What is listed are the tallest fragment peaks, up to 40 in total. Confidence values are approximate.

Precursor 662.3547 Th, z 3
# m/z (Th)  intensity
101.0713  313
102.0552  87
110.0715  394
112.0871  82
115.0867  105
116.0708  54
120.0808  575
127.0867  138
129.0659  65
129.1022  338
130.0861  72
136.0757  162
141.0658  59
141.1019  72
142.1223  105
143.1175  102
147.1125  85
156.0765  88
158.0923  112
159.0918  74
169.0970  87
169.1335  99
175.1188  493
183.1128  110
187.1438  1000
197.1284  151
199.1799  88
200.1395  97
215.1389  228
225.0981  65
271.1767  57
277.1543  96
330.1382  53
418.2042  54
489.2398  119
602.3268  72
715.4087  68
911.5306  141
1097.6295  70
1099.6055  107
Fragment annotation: 175.1188 (y1) | 418.2042 (y4) | 489.2398 (y5) | 602.3268 (y6) | 715.4087 (y7) | 911.5306 (y9) | 1099.6055 (y11) | 215.1389 (b2) | 158.0923 (y1-NH3) | 330.1382 (y3-NH3) | 197.1284 (b2-H2O) | 187.1438 (a2) | 129.0659 (internal AG) | 225.0981 (internal HS) | 101.0713 (Q immonium) | 110.0715 (H immonium) | 112.0871 (R-NH3 immonium) | 120.0808 (F immonium)
Candidate sequences: {"TITGFQTHSTPVLLAAGDR": "90%"}
Modifications: none
Calculated mass: 1984.0378 Da
Precursor mass error: +2.3 ppm
Backbone bonds with an ion: 8 of 18
Residues whose order the peaks leave open: T1-I2, T3-H8, S9-T10, P11-V12, A16-D18

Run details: Peptides were generated by digestion with trypsin. Fragmentation technique: HCD.